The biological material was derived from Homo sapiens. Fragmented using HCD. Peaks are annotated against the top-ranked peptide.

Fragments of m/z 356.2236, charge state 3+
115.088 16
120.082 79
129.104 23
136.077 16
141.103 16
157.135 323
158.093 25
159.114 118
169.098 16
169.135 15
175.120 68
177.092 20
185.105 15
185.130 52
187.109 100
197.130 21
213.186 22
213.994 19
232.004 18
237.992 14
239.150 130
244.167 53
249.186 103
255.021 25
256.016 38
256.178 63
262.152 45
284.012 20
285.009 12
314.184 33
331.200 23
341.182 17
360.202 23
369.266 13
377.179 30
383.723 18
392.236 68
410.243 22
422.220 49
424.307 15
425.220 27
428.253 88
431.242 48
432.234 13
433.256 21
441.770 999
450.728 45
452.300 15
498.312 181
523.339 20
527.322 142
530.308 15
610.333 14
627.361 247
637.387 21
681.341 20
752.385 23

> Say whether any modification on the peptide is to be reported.
No modification to report.

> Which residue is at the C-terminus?
Arginine [R].

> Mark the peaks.
mz,ion
175.120,y(1) +R
360.202,y(3) +NA
431.242,y(4) +A
530.308,y(5) +V
627.361,y(6) +P
314.184,y(6)++
392.236,y(7)++ +R
441.770,y(8)++ +V
498.312,y(9)++ +I
185.130,b(2) +AI
158.093,y(1)-NH3
610.333,y(6)-NH3
383.723,y(7)-NH3++
433.256,y(8)-NH3++
157.135,a(2)
169.135,internal-PV-CO
197.130,internal-PV
256.178,internal-VR
369.266,internal-IVR
452.300,internal-VRPV

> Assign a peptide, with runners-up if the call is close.
AIVRPVANAR
Match confidence: 0.99

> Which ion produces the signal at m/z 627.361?
Ion y(6) is the peak at m/z 627.361: the last 6 residues (PVANAR), charge 1+.

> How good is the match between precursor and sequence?
The m/z calculates to 356.2208, so the error is +7.7 ppm.